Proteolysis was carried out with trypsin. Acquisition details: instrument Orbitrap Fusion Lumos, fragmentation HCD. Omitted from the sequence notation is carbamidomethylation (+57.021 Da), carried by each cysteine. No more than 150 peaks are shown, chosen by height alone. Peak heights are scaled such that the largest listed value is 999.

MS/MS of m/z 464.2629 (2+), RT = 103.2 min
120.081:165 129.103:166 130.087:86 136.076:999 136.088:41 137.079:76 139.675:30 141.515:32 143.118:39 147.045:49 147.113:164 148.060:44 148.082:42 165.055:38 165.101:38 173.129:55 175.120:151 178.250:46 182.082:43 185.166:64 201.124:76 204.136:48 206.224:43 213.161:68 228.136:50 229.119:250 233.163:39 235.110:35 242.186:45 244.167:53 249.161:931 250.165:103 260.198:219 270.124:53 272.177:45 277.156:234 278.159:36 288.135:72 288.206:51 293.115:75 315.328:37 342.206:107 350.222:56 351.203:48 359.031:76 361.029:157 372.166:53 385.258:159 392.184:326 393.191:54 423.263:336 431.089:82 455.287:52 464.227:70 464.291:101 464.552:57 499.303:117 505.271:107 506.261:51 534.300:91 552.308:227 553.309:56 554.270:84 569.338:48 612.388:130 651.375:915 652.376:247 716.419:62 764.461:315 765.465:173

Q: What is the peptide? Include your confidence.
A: YLVEYLK, probability 99%

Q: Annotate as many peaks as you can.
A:
136.076	immonium Y
249.161	a2
651.375	y5
423.263	y3
392.184	internal-VEY
764.461	y6
229.119	internal-VE
652.376	y5 M+1
277.156	b2
552.308	y4
260.198	y2
765.465	y6 M+1
129.103	y1-H2O
147.113	y1
342.206	internal-LVE
505.271	b4
250.165	a2 M+1
534.300	y4-H2O
130.087	y1-NH3
201.124	internal-VE-CO
137.079	immonium Y M+1
293.115	internal-EY
213.161	internal-LV
185.166	internal-LV-CO
553.309	y4 M+1
393.191	internal-VEY M+1
242.186	y2-H2O
278.159	b2 M+1

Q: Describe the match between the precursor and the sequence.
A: The m/z should be 464.2629 in theory, so the error is -0.1 ppm.

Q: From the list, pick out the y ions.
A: y1, y2, y3, y4, y5 and y6.